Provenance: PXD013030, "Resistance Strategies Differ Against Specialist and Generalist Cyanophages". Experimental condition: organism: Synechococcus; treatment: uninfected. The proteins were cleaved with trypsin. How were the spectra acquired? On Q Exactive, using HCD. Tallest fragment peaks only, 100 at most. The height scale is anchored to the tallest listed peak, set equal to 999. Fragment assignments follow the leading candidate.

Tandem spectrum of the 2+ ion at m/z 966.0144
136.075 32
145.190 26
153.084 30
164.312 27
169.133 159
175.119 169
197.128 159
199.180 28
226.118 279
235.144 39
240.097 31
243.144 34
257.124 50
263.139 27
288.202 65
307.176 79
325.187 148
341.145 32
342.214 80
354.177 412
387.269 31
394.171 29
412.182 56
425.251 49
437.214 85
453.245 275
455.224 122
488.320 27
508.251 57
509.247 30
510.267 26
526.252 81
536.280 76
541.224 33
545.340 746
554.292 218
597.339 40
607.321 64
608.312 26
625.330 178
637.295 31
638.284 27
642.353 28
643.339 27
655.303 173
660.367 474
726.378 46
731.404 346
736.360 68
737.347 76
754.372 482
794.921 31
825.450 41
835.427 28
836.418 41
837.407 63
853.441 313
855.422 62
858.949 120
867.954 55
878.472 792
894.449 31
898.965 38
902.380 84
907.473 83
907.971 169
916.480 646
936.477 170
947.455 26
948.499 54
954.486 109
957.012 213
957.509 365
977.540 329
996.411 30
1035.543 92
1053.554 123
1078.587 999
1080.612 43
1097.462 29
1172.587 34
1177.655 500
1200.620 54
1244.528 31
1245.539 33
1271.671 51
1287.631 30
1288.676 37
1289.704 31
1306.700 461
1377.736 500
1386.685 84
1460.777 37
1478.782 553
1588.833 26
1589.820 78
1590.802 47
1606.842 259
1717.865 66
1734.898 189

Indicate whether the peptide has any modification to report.
Yes. To report: deamidation on N13.

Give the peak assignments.
169.133,a2
175.119,y1
197.128,b2
226.118,internal PQ
257.124,internal QQ
288.202,y2
307.176,b3-H2O
325.187,b3
354.177,internal PQQ
387.269,y3
425.251,a4
453.245,b4
455.224,internal PQQT
488.320,y4
536.280,b5-H2O
545.340,y5
554.292,b5
597.339,a6
607.321,b6-H2O
625.330,b6
642.353,y6-H2O
643.339,y6-NH3
655.303,internal PQQTAE
660.367,y6
726.378,a7
731.404,y7
736.360,b7-H2O
737.347,b7-NH3
754.372,b7
794.921,y15-H2O^2+
825.450,a8
835.427,b8-H2O
836.418,b8-NH3
853.441,b8
858.949,y16-H2O^2+
867.954,y16^2+
878.472,y8
907.473,y17-H2O^2+
907.971,y17-NH3^2+
916.480,y17^2+
936.477,b9-H2O
954.486,b9
957.012,precursor-H2O^2+
957.509,precursor-NH3^2+
977.540,y9
1035.543,b10-H2O
1053.554,b10
1078.587,y10
1177.655,y11
1200.620,b11
1271.671,b12
1288.676,y12-H2O
1306.700,y12
1377.736,y13
1386.685,b13
1460.777,y14-H2O
1478.782,y14
1588.833,y15-H2O
1589.820,y15-NH3
1606.842,y15
1717.865,y16-NH3
1734.898,y16

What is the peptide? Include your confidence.
VPQQTAEVTVFAN[Deamidated]GTVIR
Estimated probability: 99%
Other contenders: none close

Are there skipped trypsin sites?
No missed sites.

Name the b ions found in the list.
b2, b3, b4, b5, b6, b7, b8, b9, b10, b11, b12 and b13.

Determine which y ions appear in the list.
y1, y2, y3, y4, y5, y6, y7, y8, y9, y10, y11, y12, y13, y14, y15, y16 and y17.

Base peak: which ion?
m/z 1078.587 is y10: the last 10 residues (TVFANGTVIR), charge 1+.